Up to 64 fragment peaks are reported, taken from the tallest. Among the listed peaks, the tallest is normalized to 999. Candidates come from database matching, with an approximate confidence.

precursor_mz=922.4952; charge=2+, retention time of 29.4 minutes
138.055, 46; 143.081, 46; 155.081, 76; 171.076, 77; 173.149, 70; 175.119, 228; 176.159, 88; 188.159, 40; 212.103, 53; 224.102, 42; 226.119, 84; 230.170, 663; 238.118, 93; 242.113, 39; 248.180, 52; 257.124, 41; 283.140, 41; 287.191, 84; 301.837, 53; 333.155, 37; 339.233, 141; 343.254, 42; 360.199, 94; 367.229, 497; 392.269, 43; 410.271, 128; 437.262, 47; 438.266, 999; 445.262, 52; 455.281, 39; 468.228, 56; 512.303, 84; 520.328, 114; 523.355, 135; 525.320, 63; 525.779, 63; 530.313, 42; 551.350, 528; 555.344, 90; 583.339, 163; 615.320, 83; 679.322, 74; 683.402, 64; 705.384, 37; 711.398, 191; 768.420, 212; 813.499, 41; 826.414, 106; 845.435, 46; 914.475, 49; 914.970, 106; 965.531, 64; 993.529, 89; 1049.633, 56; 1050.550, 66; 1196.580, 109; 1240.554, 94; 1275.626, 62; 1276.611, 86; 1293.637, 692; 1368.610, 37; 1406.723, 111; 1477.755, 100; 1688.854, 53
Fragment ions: 175.119 y1 +R | 360.199 y3 +AN | 615.320 y6 +PSA | 826.414 y8 +PN | 1196.580 y11 +PLC[Carbamidomethyl] | 1293.637 y12 +P | 1406.723 y13 +L | 1477.755 y14 +A | 367.229 b1 +[TMT6plex]-H | 438.266 b2 +A | 551.350 b3 +L | 1275.626 y12-H2O | 1276.611 y12-NH3 | 339.233 a1 | 410.271 a2 | 523.355 a3 | 143.081 internal-AA | 212.103 internal-PN | 257.124 internal-AAN | 468.228 internal-PPLC[Carbamidomethyl] | 679.322 internal-PPLC[Carbamidomethyl]PN | 230.170 whole tag
Proposed peptide: [TMT6plex]-HALPPLC[Carbamidomethyl]PNPSAANR - 99%
Mods: a TMT 6/10/11-plex tag on the N-terminus and carbamidomethylation on C7; Calculated monoisotopic mass: 1842.9726 Da; Share of listed intensity explained: 63%; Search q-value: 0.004; Protein: Hemocyanin type 1 (A0A7R6RYX0); Location: 1723-1737; Residues the ladder does not order: P5-C7, P8-N9, P10-A12, A13-N14

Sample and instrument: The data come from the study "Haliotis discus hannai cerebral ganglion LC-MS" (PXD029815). Sample species: Haliotis discus hannai. Recorded for this sample: run type: fraction series; material: cerebral ganglion; time of day: 00:00 (group D) and 12:00 (group L) mixed in TMT set. Protein cleavage by trypsin. Mass spectrometer LTQ FT, fragmentation HCD.